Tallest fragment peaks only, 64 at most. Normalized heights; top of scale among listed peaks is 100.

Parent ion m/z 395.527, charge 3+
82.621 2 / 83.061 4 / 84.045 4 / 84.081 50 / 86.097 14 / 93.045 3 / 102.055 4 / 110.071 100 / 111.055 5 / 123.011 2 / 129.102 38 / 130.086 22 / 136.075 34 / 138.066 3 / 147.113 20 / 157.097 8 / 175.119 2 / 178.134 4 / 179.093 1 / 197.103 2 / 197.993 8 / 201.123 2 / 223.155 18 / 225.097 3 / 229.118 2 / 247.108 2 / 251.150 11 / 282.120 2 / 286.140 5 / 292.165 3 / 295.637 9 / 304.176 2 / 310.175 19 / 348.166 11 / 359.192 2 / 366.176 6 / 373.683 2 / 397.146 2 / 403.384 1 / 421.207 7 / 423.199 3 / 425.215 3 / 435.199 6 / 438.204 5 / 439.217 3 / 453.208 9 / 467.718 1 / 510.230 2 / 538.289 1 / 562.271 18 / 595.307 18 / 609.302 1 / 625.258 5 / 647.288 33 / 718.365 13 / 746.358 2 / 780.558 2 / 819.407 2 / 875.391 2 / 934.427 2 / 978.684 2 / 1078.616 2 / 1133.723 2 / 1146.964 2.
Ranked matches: {"HLDAMQLNDK": "85%", "other": "15%"}
Molecular formula: C49H81N15O17S; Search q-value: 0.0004; Precursor neutral mass: 1183.559 Da; Residues whose order the peaks leave open: H1-L2, A4-D9
Identified fragments: 84.045 [Imm-Q-NH3], 84.081 [Imm-K-NH3], 86.097 [Imm-L/I], 110.071 [Imm-H], 129.102 [y1-H2O], 130.086 [y1-NH3], 147.113 [y1], 223.155 [a2], 251.150 [b2], 348.166 [b3-H2O], 366.176 [b3], 467.718 [y8²⁺], 819.407 [y7], 934.427 [y8]

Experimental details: The sample was prepared from Schistosoma mansoni. Conditions of this sample: material: esophageal fragment of adult worm; time: adult, 45 days after mouse infection. Proteins were proteolysed with trypsin. Spectrometer: Q Exactive HF.